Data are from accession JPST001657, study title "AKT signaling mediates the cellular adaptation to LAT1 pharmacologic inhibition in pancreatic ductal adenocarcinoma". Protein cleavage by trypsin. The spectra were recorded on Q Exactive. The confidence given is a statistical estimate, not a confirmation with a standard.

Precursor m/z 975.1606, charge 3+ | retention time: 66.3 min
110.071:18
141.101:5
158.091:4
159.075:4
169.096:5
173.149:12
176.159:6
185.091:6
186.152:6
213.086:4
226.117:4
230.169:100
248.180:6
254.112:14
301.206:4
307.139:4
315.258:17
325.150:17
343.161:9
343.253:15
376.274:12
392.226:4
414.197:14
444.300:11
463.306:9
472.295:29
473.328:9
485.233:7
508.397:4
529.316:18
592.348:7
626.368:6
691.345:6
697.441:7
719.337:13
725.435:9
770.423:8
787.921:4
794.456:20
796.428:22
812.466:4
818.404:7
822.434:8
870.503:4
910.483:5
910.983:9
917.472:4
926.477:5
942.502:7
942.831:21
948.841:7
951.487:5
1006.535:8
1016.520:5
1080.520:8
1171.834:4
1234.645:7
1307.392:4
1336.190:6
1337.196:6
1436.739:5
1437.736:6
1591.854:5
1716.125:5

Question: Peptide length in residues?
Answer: Number of residues: 20.

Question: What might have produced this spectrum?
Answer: [+229.1629]-LEGPVS[+79.9663]PDVEPGK[+229.1629]EETEESK[+229.1629]
Certainty: 0.99
Runners-up: none

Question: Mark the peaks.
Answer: {"230.17": "tag ion", "472.30": "b2", "796.43": "y10²⁺", "942.83": "parent-H3PO4³⁺ isotope", "794.46": "b6-H3PO4", "529.32": "b3", "315.26": "a1", "343.25": "b1", "376.27": "y1", "444.30": "a2", "463.31": "y2", "910.98": "y12²⁺ isotope", "725.44": "b5", "770.42": "int PGK[+229.1629]EE", "1006.54": "b8-H3PO4", "1080.52": "y7", "822.43": "y5", "1234.65": "b10-H3PO4", "592.35": "y3", "697.44": "a5", "942.50": "parent-H3PO4³⁺", "626.37": "b4", "910.48": "y12²⁺", "951.49": "y6", "1591.85": "y10", "1016.52": "y14²⁺", "787.92": "y10-NH3²⁺"}

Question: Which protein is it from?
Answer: Histone-lysine N-methyltransferase 2D (KMT2D, O14686), residues 1666 to 1685.

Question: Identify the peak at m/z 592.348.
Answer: m/z 592.348 is y3: the last 3 residues (ESK), charge 1+.

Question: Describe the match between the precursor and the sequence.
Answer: -4.1 ppm, based on a calculated m/z of 975.1646.